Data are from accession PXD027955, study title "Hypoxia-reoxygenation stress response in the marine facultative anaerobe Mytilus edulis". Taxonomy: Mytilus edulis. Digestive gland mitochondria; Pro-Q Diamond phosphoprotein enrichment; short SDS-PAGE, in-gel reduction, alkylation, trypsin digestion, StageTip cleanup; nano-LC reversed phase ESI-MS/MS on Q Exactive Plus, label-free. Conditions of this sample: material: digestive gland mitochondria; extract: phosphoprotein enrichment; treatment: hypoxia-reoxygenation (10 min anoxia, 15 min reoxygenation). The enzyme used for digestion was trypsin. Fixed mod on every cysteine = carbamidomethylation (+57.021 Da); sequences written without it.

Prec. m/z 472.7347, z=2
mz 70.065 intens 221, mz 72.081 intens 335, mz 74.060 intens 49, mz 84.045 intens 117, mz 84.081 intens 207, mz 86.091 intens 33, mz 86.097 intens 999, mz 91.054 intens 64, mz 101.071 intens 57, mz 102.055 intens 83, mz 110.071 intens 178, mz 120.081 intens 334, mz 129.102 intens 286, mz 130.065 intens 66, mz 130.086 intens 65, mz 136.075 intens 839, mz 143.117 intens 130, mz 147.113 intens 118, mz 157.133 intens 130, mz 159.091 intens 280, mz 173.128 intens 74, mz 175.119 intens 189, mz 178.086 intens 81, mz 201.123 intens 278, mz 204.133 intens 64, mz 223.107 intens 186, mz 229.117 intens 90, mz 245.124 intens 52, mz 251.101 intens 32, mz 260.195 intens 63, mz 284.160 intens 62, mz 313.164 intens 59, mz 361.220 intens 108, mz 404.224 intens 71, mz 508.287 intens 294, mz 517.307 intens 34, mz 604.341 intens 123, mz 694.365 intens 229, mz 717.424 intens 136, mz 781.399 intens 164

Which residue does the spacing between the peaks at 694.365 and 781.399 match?
A gap of 87.034 fits serine (S), residue mass 87.032.

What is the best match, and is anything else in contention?
YSWFVSR [secure, 99%]

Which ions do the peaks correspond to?
72.081: immonium V
120.081: immonium F
136.075: immonium Y
159.091: immonium W
175.119: y1
223.107: a2
245.124: y2-NH3
251.101: b2
361.220: y3
508.287: y4
694.365: y5
781.399: y6